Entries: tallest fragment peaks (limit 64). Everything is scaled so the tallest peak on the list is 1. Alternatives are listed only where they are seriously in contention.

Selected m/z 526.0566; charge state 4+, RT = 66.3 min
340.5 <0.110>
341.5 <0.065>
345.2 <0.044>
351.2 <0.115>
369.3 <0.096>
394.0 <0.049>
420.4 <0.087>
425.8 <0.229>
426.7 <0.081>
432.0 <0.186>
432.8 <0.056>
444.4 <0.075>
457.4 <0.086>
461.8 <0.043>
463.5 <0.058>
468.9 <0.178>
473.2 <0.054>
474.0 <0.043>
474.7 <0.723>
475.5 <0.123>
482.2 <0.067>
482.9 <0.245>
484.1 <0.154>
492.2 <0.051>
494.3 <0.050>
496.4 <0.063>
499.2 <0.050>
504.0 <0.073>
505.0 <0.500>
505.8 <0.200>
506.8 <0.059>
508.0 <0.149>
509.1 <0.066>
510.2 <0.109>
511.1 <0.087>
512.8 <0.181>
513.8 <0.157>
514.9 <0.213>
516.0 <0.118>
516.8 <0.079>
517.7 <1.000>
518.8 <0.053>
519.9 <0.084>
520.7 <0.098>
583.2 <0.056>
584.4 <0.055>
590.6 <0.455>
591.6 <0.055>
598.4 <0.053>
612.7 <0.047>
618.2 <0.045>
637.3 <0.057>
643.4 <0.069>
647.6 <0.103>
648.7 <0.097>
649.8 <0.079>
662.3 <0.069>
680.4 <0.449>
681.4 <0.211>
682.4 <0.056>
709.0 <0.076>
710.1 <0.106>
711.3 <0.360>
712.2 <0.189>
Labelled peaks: 482.2 is y4 | 583.2 is y5 +T | 680.4 is y6 +P | 369.3 is b1++ +(tmtpro)-K(tmtpro) | 425.8 is b2++ +I | 482.9 is b3++ +N | 590.6 is b5++ +SQ | 647.6 is b6++ +N | 711.3 is b7++ +Q | 681.4 is y6 isotope
Match: (tmtpro)-K(tmtpro)INSQNQPTGIHR (0.99)
Calculated mass: 2100.2049 Da
Mass error: -3.6 ppm
Bonds covered: 8 of 12
From protein: Inositol polyphosphate 5-phosphatase OCRL (OCRL, Q01968)
Position in protein: 163-175
Taxon: Homo sapiens
Observed mass: 2100.197 Da
Residues whose order the peaks leave open: S4-Q5, G10-R13

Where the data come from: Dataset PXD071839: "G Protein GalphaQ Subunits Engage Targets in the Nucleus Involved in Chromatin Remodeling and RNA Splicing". The sample comes from Homo sapiens. The sample: strain: HEK293A; material: cells; extract: streptavidin pulldown of biotinylated proteins; multiplexed conditions: Galphaq(Q209L)-TurboID, Galphaq(wild type)-TurboID, TurboID-CaaX control. Protein cleavage by trypsin. Instrument: Orbitrap Fusion, CID. MS2 resolution: low (0.5 m/z tolerance).